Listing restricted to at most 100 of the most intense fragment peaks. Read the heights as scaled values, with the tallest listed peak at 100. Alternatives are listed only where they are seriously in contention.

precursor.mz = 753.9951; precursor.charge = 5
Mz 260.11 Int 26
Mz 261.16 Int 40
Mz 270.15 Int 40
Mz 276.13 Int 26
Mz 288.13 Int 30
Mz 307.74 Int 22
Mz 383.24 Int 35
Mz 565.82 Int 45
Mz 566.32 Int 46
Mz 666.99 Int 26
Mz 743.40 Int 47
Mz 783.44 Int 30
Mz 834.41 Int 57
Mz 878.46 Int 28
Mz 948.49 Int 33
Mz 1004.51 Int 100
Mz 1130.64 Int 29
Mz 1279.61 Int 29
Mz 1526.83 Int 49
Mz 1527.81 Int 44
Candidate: YDR(+10.01)EFLLGFQFIFASMQK(+8.01)PEGLPHISDVVLDK(+8.01)
Confidence in the match: tentative, 60%
Alternative assignments: something unlisted, tentative, 40%
Fragment assignments:
| m/z | ion |
|---|---|
| 1004.51 | b8 |
| 834.41 | b6 |
| 1526.83 | y14 |
| 566.32 | y10^2+ isotope |
| 565.82 | y10^2+ |
| 270.15 | y2 |
| 261.16 | FL internal |
| 383.24 | y3 |
| 783.44 | y7 |
| 1130.64 | y10 |
| 276.13 | FQ internal |
| 260.11 | MQ internal |

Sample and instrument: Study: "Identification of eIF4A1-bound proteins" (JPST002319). The sample was sourced from Homo sapiens. The sample: strain: HEK293; material: cells; extract: streptavidin pulldown; silac mix: light naive cells vs heavy SBP-tagged eIF4A1-expressing cells. The peptides result from digestion with trypsin. The instrument was Q Exactive.